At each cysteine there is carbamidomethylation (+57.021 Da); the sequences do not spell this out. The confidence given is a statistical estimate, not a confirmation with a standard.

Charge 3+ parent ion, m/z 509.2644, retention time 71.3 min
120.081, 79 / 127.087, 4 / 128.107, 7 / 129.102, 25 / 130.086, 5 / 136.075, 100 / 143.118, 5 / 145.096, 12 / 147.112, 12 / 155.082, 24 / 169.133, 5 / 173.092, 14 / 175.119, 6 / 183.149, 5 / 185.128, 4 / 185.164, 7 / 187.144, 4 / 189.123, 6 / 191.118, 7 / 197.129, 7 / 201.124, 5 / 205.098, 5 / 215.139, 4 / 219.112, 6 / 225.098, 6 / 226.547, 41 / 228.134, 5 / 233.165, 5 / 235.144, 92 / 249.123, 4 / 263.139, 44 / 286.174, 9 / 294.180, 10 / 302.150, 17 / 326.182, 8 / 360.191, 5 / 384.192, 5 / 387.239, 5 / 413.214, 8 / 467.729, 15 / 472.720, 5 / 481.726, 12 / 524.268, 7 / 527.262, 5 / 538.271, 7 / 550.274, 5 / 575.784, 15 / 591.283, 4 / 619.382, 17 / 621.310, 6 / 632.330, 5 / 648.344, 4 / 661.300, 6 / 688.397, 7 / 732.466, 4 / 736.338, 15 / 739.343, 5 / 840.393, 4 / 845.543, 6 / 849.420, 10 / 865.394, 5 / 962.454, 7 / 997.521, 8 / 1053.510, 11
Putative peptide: YVLPGFIDAHSHIG, 0.99
Theoretical neutral mass: 1524.7725 Da
Precursor error: -0.7 ppm
Intensity explained: 57%
Bonds covered: 10 of 13
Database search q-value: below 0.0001
Source protein: Amidohydrolase, imidazolonepropionase (Ferpe_0662, H9UB97)
Location: 52-65
Organism: Fervidobacterium pennivorans
Precursor neutral mass: 1524.771 Da
Peptide ends: one end was not made by the enzyme
Fragment annotation:
120.081, 79 imm F / 127.087, 4 PG-CO internal / 128.107, 7 ? / 129.102, 25 ? / 130.086, 5 ? / 136.075, 100 imm Y / 143.118, 5 ? / 145.096, 12 ? / 147.112, 12 ? / 155.082, 24 PG internal / 169.133, 5 ? / 173.092, 14 ? / 175.119, 6 ? / 183.149, 5 ? / 185.128, 4 ? / 185.164, 7 ? / 187.144, 4 ? / 189.123, 6 y2 / 191.118, 7 ? / 197.129, 7 ? / 201.124, 5 ? / 205.098, 5 GF internal / 215.139, 4 ? / 219.112, 6 ? / 225.098, 6 HS internal / 226.547, 41 ? / 228.134, 5 ? / 233.165, 5 ? / 235.144, 92 a2 / 249.123, 4 ? / 263.139, 44 b2 / 286.174, 9 ? / 294.180, 10 ? / 302.150, 17 y6-H2O++ / 326.182, 8 y3 / 360.191, 5 ? / 384.192, 5 y11+++ / 387.239, 5 ? / 413.214, 8 y4 / 467.729, 15 ? / 472.720, 5 ? / 481.726, 12 ? / 524.268, 7 ? / 527.262, 5 y10++ / 538.271, 7 ? / 550.274, 5 y5 / 575.784, 15 y11++ / 591.283, 4 ? / 619.382, 17 ? / 621.310, 6 y6 / 632.330, 5 y12++ / 648.344, 4 ? / 661.300, 6 ? / 688.397, 7 ? / 732.466, 4 ? / 736.338, 15 y7 / 739.343, 5 ? / 840.393, 4 ? / 845.543, 6 ? / 849.420, 10 y8 / 865.394, 5 ? / 962.454, 7 ? / 997.521, 8 ? / 1053.510, 11 y10

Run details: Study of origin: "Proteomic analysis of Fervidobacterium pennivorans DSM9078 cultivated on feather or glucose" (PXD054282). The sample was obtained from Fervidobacterium pennivorans DSM 9078. Sample details: strain: DSM 9078; genome: CP003260. Enzyme used for proteolysis: trypsin. Run on Orbitrap Exploris 480.